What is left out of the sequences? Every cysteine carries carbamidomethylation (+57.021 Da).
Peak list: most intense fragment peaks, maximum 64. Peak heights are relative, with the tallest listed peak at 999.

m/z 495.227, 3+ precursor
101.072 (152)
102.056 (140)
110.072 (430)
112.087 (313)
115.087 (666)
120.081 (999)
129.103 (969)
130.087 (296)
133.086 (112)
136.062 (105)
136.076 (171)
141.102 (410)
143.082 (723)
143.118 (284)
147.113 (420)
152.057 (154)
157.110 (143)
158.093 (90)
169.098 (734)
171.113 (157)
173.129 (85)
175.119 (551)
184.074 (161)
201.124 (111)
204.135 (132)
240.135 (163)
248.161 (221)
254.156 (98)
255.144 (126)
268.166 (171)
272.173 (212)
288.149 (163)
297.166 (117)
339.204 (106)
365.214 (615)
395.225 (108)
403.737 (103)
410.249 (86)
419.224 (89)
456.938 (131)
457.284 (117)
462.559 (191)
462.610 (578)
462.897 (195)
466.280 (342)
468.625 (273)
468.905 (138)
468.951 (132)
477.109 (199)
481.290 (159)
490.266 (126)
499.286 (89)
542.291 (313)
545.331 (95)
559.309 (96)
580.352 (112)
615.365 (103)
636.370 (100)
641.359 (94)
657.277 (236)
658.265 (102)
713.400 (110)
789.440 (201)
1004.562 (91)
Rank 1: RMS[Phospho]GQDAVMRPR
Confidence in the match: probable
Molecular formula: C55H99N22O20PS2; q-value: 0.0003; Source protein: Uncharacterized protein (NCU07747, Q7S1T1); Protein positions: 97-108; Organism: Neurospora crassa; Order taken from the database: R1-M2, S3-D6, A7-V8, M9-R10
Fragment assignments:
y_6++	365.214
y_1	175.119
immonium R-NH3	112.087
y_4-NH3	542.291
b_6-H3PO4	657.277
y_2	272.173
b_2	288.149
immonium Q	101.072
y_1-H2O	157.110
y_2-NH3	255.144
y_4	559.309
y_5-NH3	641.359
y_1-NH3	158.093

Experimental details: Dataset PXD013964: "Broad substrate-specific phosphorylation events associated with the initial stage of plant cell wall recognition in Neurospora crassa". Source species: Neurospora crassa. Sample details: strain: FGSC 2489; genotype: wild type; medium: Vogel's salts, pre-grown on 2% sucrose; treatment: glucomannodextrins; dose: 2 mM; time: 2 minute; extract: IMAC phosphopeptide enrichment. Enzyme: trypsin. Instrument of acquisition: Q Exactive.